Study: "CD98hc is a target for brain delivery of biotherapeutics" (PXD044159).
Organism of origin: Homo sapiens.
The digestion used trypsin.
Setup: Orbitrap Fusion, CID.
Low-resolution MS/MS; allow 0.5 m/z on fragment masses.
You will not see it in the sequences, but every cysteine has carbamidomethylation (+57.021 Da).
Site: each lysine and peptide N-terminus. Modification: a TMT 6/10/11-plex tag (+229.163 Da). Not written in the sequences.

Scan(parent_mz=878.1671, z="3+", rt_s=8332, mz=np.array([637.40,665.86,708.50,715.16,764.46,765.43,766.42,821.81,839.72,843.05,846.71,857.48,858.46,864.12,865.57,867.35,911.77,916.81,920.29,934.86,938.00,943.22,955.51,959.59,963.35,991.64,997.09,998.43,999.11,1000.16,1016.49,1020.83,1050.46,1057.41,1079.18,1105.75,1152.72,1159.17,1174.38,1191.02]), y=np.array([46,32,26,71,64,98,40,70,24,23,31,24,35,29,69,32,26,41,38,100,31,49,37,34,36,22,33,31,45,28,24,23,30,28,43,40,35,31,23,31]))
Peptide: IMSHLGPHLNVVNLLGACTK (high)
Elemental formula: C111[13C]8H200N30[15N]2O30S2; Calculated monoisotopic mass: 2631.4759 Da; Precursor mass error: +1.4 ppm; Matched intensity: 43%; Cleavages seen: 8 of 19; From protein: Platelet-derived growth factor receptor beta (PDGFRB, P09619); Position in protein: 654-673; Protein's organism: Homo sapiens; Precursor neutral mass: 2631.479 Da
Peak labels:
ion	m/z
y3	637.40
y4	708.50
y5	765.43
y7	991.64
y8	1105.75
y15++	911.77
b10++	665.86
b11++	715.16
b13++	821.81
b15++	934.86
b16++	963.35
b12++ or y19+++	764.46
y5 isotope	766.42